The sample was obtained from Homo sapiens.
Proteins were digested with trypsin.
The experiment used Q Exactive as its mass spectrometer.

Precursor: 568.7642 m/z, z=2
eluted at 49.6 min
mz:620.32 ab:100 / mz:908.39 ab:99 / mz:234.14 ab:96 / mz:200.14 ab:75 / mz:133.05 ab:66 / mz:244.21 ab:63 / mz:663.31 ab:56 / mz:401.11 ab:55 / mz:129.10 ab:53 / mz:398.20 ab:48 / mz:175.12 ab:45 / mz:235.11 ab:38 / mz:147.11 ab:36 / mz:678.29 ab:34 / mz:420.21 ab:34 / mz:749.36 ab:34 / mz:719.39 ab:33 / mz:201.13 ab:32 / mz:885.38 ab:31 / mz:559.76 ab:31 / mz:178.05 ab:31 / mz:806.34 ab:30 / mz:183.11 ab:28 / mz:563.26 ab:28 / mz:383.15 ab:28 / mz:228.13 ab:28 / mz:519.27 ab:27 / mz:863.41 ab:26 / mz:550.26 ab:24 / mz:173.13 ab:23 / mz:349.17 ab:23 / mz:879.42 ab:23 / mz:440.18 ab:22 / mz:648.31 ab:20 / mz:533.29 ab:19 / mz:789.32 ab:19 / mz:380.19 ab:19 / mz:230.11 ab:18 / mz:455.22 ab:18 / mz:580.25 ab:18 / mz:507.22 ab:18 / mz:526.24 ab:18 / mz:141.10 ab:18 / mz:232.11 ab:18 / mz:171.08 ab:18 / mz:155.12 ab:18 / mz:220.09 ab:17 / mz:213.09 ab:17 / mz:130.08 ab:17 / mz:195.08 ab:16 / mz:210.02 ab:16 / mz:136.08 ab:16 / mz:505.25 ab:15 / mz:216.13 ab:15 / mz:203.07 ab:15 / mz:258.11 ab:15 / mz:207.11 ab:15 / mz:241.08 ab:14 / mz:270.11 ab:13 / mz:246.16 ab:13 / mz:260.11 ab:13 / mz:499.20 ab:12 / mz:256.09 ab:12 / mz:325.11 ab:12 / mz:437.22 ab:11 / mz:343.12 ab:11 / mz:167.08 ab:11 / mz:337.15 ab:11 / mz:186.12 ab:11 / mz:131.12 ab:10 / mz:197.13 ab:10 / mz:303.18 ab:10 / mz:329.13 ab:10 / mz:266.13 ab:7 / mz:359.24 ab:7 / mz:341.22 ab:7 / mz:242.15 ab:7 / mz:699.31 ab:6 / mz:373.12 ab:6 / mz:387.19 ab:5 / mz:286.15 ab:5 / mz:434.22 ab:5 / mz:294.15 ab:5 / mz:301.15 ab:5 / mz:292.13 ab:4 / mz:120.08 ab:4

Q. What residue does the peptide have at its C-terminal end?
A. Lysine [K].

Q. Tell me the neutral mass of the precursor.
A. It is 1135.514 Da, since (m/z − 1.00728) × 2 gives that value.

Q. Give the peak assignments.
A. 620.32: y6, 234.14: y2, 401.11: b3-NH3, 129.10: y1-H2O, 147.11: y1, 420.21: y4, 719.39: y7, 885.38: b8-H2O, 559.76: precursor-H2O^2, 349.17: y3, 879.42: y8, 533.29: y5, 230.11: a2, 216.13: y2-H2O, 241.08: b2-NH3, 499.20: b4-H2O, 699.31: b6-H2O, 387.19: internal SLAD

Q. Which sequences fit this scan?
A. QEC[Carbamidomethyl]VSLADSK (confidence 99%)